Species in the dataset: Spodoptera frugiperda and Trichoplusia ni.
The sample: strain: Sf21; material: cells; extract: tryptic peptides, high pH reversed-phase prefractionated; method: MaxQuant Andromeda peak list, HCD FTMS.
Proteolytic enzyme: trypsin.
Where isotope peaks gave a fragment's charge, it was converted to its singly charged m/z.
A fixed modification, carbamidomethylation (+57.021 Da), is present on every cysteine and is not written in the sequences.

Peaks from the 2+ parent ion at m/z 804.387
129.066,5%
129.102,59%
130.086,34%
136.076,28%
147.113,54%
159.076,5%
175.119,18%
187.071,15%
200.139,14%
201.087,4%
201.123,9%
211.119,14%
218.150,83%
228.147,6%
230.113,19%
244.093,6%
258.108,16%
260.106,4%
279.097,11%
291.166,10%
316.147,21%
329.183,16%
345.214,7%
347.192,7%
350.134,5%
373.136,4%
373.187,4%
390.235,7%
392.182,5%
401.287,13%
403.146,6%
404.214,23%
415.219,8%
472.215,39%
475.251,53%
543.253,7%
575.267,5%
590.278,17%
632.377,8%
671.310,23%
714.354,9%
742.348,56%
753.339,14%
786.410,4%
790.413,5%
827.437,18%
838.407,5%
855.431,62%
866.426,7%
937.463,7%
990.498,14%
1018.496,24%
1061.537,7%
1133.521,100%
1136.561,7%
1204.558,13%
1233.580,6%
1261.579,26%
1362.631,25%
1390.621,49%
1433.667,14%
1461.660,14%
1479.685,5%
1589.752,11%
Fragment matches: 147.113 (y1); 218.150 (y2); 347.192 (y3); 404.214 (y4); 475.251 (y5); 590.278 (y6); 753.339 (y7); 866.426 (y8); 937.463 (y9); 1136.561 (y11); 228.147 (b2); 472.215 (b4); 543.253 (b5); 671.310 (b6); 742.348 (b7); 855.431 (b8); 1018.496 (b9); 1133.521 (b10); 1204.558 (b11); 1261.579 (b12); 1390.621 (b13); 1461.660 (b14); 129.102 (y1-H2O); 130.086 (y1-NH3); 200.139 (y2-H2O); 201.123 (y2-NH3); 329.183 (y3-H2O); 1233.580 (y12-H2O); 211.119 (b2-NH3); 838.407 (b8-NH3); 714.354 (a7); 827.437 (a8); 990.498 (a9); 1362.631 (a13); 1433.667 (a14); 129.066 (AG internal); 159.076 (DA-CO internal); 187.071 (DA internal); 201.087 (EA internal); 244.093 (DAG internal); 258.108 (AGE internal); 279.097 (YD internal); 350.134 (YDA internal); 373.136 (DAGE internal); 392.182 (LYD internal); 136.076 (imm Y)
Matches: {"AREDAQALYDAGEAK": "very high"}
Modifications: none
Calculated monoisotopic mass: 1606.7587 Da
Matched intensity: 86%
Backbone bonds with an ion: 12 of 14
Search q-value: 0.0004
Neutral mass: 1606.759 Da